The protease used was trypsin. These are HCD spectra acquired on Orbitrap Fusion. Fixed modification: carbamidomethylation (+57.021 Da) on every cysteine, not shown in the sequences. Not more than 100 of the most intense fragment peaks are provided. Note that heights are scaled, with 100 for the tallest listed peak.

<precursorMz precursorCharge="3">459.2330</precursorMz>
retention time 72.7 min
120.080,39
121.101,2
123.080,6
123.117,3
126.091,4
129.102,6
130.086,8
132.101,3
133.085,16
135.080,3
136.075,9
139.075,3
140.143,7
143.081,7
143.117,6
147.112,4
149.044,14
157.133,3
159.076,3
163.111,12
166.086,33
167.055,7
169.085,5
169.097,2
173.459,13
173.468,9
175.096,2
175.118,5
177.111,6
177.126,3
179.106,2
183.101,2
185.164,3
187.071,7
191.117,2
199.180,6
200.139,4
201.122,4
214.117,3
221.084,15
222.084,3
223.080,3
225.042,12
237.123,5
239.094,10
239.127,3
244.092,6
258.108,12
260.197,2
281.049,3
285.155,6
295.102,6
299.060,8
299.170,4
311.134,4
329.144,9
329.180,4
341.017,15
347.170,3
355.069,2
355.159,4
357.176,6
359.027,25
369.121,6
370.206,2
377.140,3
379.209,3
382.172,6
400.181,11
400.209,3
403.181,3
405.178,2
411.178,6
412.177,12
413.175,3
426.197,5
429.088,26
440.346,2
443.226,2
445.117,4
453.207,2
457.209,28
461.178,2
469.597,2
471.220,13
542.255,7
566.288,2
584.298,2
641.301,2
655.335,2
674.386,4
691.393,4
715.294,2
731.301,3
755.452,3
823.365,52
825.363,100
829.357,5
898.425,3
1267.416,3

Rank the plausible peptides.
  AADAAAAIGEGLQAF, 99%

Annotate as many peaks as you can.
120.080  Imm-F
143.081  b2
166.086  y1
237.123  y2
258.108  b3
311.134  b4-H2O
329.144  b4
347.170  y3-H2O
382.172  b5-H2O
400.181  b5
443.226  a6
453.207  b6-H2O
471.220  b6
542.255  b7
655.335  b8
898.425  b11

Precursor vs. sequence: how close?
The calculated m/z equals 459.2333; accordingly, the error equals -0.6 ppm.

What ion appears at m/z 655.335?
m/z: 655.335 | Ion: b8 | Description: the first 8 residues (AADAAAAI), charge 1+